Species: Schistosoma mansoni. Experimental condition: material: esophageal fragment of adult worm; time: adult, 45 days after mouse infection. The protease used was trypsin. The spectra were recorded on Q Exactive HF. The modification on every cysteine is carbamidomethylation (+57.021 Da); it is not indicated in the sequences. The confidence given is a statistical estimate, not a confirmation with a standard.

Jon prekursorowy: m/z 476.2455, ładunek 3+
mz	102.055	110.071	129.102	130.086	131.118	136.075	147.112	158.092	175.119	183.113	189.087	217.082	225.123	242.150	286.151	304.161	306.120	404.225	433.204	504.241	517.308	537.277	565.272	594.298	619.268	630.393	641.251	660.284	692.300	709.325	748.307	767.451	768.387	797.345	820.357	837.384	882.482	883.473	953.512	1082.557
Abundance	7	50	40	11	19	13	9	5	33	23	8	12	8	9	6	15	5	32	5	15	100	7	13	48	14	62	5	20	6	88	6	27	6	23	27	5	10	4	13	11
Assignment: KSEEADHILTQR (prob. 0.99)
Theoretical neutral mass: 1425.7212 Da
Mass error: -4.6 ppm
Bond coverage: 8 of 11
Taxon: Schistosoma mansoni
Neutral mass: 1425.715 Da
Residues the ladder does not order: K1-E3, T10-Q11
Fragment matches:
175.119	y1
404.225	y3
517.308	y4
630.393	y5
767.451	y6
882.482	y7
953.512	y8
1082.557	y9
660.284	b6
797.345	b7
158.092	y1-NH3
286.151	y2-NH3
189.087	int(SE-CO)
217.082	int(SE)
102.055	imm E
110.071	imm H
Probable co-eluting peptide: LQDGSFQR [z=2] - b2 242.150, y4 537.277, y5 594.298, y6 709.325, y7 837.384